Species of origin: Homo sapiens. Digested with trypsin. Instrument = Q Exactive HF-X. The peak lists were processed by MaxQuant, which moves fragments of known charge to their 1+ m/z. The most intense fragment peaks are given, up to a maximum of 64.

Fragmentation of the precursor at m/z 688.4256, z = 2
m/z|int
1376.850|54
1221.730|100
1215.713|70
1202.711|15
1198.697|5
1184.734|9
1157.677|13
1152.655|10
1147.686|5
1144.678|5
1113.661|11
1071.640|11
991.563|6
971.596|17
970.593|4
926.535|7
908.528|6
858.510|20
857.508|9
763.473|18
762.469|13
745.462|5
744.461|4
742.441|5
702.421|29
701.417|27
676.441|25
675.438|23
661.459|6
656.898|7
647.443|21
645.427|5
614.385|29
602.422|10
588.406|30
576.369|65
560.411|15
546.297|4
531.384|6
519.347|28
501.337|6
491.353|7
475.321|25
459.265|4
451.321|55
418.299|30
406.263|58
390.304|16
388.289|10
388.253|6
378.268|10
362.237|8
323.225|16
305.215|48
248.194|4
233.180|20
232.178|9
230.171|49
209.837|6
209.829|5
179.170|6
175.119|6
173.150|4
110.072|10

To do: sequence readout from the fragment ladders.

The neutral mass is 1374.837 Da for the 2+ precursor at m/z 688.4256.

y series, reading in from the C-terminus, initial value water plus a proton (19.018):
y1 451.321: +432.303 = K(+304.21)
y2 614.385: +163.064 = Y
y3 701.417: +87.032 = S
y? 857.508: +156.091 = possibly R, or G + V (order not shown)
y? 970.593: +113.085 = L/I
What remains between the final y ion and the whole peptide (MH+)? 405.25 = T with the terminal +304.21

b ladder, starting at 1.007 for a proton, read from the N-terminus:
b1 406.263: +405.256 = T with the terminal +304.21
b2 519.347: +113.084 = L/I
b3 576.369: +57.022 = G
b4 675.438: +99.069 = V
b5 762.469: +87.031 = S
From the last b ion up to MH+ less water: 595.36 = possibly K(+304.21) + Y (order not shown)

It matches (tmtpro)-TLGVSYK(tmtpro), which is 1374.837 Da by calculation. Telling L from I takes more than these masses.

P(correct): 0.99
Peak assignments: intact tag (305.215); a1 (378.268); b1 (406.263); y1 (451.321); a2 (491.353); b2-H2O (501.337); b2 (519.347); b3 (576.369); y2 (614.385); a4 (647.443); b4 (675.438); y3 (701.417); b5-H2O (744.461); b5 (762.469); y5 (857.508); y6 (970.593)